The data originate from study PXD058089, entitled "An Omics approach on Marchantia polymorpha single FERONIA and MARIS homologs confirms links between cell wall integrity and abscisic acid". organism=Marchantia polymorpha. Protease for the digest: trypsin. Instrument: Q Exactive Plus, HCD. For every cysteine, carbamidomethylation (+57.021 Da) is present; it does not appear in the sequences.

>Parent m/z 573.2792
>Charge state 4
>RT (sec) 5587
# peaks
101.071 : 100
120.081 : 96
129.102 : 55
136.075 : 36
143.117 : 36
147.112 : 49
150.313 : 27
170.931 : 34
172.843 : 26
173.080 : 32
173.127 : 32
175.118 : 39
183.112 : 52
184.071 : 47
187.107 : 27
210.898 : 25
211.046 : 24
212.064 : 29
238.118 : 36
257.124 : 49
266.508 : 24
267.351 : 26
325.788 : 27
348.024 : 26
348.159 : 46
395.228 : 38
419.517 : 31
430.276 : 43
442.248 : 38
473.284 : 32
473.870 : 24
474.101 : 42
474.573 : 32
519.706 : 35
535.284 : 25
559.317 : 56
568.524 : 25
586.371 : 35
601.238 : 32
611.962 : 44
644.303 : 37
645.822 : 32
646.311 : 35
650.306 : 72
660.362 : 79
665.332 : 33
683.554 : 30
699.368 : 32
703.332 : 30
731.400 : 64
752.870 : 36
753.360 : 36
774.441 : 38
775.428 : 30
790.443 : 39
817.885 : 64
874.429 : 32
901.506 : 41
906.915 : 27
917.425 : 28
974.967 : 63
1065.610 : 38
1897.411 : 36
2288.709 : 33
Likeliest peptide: NNIDSLEVDYLVSPNALTFK plus a calcium ion in place of two protons (+37.947 Da), site not determined (tentative)
Precursor neutral mass: 2289.088 Da
Fragment ions:
- immonium F, 120.081
- y17 2+, 974.967
- y1-H2O, 129.102
- y1, 147.112
- y7, 790.443
- y3, 395.228
- immonium Y, 136.075
- y13 2+, 752.870
- y12 2+, 703.332
- b2-NH3, 212.064